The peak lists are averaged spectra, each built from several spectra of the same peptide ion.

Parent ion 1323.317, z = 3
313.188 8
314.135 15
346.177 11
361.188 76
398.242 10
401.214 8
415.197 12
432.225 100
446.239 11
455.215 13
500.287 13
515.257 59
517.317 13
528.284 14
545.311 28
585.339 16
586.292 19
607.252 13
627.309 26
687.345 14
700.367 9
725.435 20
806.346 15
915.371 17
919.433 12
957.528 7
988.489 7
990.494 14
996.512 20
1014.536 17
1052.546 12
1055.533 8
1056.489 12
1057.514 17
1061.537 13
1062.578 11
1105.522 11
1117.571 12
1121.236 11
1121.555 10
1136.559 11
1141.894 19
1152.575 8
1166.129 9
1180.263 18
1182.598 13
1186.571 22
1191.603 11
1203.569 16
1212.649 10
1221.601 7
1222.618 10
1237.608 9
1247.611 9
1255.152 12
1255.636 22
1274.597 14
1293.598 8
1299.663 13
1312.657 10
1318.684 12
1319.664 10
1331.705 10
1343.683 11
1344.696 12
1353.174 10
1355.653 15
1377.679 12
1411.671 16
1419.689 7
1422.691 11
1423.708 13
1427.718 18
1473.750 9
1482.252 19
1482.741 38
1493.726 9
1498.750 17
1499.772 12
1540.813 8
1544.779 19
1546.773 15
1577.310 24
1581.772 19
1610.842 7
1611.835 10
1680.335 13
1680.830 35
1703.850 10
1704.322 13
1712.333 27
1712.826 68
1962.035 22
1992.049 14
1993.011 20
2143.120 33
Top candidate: NVFALPTDM[Oxidation]PIEDGAFIEPITVGLHAFHLAQGC[Carbamidomethyl]ENK
Estimated probability: 90%
PTMs: oxidation on M9 and carbamidomethylation on C33
Elemental formula: C178H271N45O54S2
Theoretical neutral mass: 3966.9284 Da
Intensity explained: 46%
Bonds covered: 17 of 35
Protein: Galactitol 1-phosphate 5-dehydrogenase (gatD, P0A9S3)
Position in protein: 127-162
Order not fixed by the main ion series: N1-F3, P6-M9, P10-E12, G14-F16, I17-E18, P19-T21, G23-L24, A30-Q31, G32-K36
Annotated peaks: 313.19 [int. LAQ], 314.14 [int. PTD], 361.19 [b3], 415.20 [b4-NH3], 432.23 [b4], 455.22 [int. PIED], 517.32 [a5], 528.28 [b5-NH3], 545.31 [b5], 607.25 [y5], 806.35 [y7], 919.43 [y8], 996.51 [y18++], 1056.49 [y9], 1117.57 [y20++], 1182.60 [y21-NH3++], 1203.57 [y10], 1255.15 [y23++], 1255.64 [y23++ isotope], 1274.60 [y11], 1312.66 [y24++], 1411.67 [y12], 1473.75 [y27-NH3++], 1482.25 [y27++], 1482.74 [y27++ isotope], 1546.77 [y28-H2O++], 1581.77 [y14], 1680.34 [y31-CH4SO++], 1680.83 [y15], 1703.85 [y31-NH3++], 1712.33 [y31++], 1712.83 [y31++ isotope], 1992.05 [y18]

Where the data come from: The material is from Escherichia coli. Ion dissociation was performed by HCD.